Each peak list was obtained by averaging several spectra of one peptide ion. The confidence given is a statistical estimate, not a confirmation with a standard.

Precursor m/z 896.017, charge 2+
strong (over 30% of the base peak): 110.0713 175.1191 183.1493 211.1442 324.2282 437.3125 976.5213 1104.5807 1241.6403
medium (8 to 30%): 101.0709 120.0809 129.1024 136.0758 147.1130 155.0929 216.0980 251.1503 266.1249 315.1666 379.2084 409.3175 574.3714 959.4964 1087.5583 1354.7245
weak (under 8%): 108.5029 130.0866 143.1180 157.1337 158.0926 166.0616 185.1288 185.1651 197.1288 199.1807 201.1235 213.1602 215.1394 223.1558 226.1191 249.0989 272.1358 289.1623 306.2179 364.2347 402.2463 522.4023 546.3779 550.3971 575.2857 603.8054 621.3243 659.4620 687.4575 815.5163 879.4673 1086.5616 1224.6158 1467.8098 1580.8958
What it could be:
  IPLLIHQPSYNLLNR 0.99
Elemental formula: C83H135N23O21; Monoisotopic mass: 1790.0203 Da; Share of listed intensity explained: 80%; Bonds covered: 10 of 14; Protein match: L-glyceraldehyde 3-phosphate reductase (gpr, Q46851); Protein positions: 187-201
Fragment ions: 175.1191 = y1; 289.1623 = y2; 402.2463 = y3; 879.4673 = y7; 976.5213 = y8; 1104.5807 = y9; 1241.6403 = y10; 621.3243 = y10++; 1354.7245 = y11; 1467.8098 = y12; 1580.8958 = y13; 211.1442 = b2; 324.2282 = b3; 437.3125 = b4; 550.3971 = b5; 687.4575 = b6; 815.5163 = b7; 158.0926 = y1-NH3; 272.1358 = y2-NH3; 959.4964 = y8-NH3; 1086.5616 = y9-H2O; 1087.5583 = y9-NH3; 1224.6158 = y10-NH3; 306.2179 = b3-H2O; 183.1493 = a2; 409.3175 = a4; 522.4023 = a5; 659.4620 = a6; 223.1558 = int IH-CO; 226.1191 = int QP; 251.1503 = int IH; 266.1249 = int HQ; 364.2347 = int LIH; 379.2084 = int IHQ; 574.3714 = int PLLIH; 575.2857 = int PSYNL; 101.0709 = imm Q; 110.0713 = imm H; 136.0758 = imm Y

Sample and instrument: The sample was taken from Escherichia coli. The fragmentation method was HCD.